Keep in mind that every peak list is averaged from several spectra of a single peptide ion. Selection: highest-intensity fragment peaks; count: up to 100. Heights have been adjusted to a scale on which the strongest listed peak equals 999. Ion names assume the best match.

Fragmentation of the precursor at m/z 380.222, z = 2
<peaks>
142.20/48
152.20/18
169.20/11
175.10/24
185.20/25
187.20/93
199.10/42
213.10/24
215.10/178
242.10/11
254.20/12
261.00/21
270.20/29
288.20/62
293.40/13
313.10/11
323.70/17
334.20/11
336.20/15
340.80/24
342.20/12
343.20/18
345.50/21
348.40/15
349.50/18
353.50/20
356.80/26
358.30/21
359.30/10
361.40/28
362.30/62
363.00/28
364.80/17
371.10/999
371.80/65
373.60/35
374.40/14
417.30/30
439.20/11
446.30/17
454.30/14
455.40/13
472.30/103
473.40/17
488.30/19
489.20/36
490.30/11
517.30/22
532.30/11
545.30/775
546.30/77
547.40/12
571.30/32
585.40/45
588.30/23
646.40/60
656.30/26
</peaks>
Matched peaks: y1 +R (175.10); y2 +L (288.20); y3 +E (417.30); y5 +GA (545.30); y6 +T (646.40); b2 +LT (215.10); b5 +GAE (472.30); b6 +L (585.40); y2-H2O (270.20); a2 (187.20); p-H2O++ (371.10); b5 M+1 (473.40); y5 M+1 (546.30)
Call: LTGAELR
Estimated probability: 99%
Modified residues: none; Molecular formula: C32H58N10O11; Monoisotopic mass: 758.4287 Da; Share of listed intensity explained: 72%; Bonds covered: 5 of 6; Source protein: Elongation factor 3 (tef3, O94489); Protein positions: 1020-1026; Species: Schizosaccharomyces pombe; Order taken from the database: G3-A4

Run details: Sample origin: Schizosaccharomyces pombe. The fragments were produced by CID. Expect fragment mass errors of up to 0.5 m/z.